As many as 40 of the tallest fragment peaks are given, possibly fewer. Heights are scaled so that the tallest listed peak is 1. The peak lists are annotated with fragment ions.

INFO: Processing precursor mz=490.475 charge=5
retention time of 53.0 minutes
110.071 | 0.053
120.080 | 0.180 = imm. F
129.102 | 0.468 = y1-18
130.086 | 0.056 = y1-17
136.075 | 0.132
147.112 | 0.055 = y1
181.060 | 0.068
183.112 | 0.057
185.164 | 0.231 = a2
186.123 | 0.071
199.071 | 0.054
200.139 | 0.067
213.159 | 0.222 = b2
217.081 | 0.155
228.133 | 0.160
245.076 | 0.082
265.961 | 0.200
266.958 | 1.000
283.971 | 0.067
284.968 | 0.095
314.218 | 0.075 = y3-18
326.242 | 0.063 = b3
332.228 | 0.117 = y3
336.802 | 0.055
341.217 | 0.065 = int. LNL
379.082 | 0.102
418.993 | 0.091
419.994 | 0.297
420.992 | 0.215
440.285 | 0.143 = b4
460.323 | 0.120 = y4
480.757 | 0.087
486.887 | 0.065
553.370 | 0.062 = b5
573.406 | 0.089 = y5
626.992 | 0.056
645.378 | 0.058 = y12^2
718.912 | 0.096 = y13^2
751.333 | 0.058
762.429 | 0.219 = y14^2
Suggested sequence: LVLNLQDESFTRGSDSLIKGKK
Confidence: secure, 99%
Other possibilities: -
Monoisotopic mass: 2447.3384 Da | Matched intensity: 41% | Bond coverage: 11 of 21 | From protein: Prohibitin-2 (PHB2, Q99623) | Measured neutral mass: 2447.339 Da | Order taken from the database: L1-V2, Q6-E8, T11-L17, G20-K21

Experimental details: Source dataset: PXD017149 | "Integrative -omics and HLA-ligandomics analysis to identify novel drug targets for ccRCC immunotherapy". The analysed material came from Homo sapiens. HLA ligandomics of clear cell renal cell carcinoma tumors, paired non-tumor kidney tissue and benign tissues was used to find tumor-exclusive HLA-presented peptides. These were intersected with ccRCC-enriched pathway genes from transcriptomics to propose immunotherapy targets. Recorded for this sample: material: tumor tissue; clinical group: clear cell renal cell carcinoma; extract: HLA class II peptides (Tü39 and L243 immunoprecipitation). The peptides were analyzed without enzymatic digestion. The fragmentation method was HCD, and the measurements were made on LTQ Orbitrap.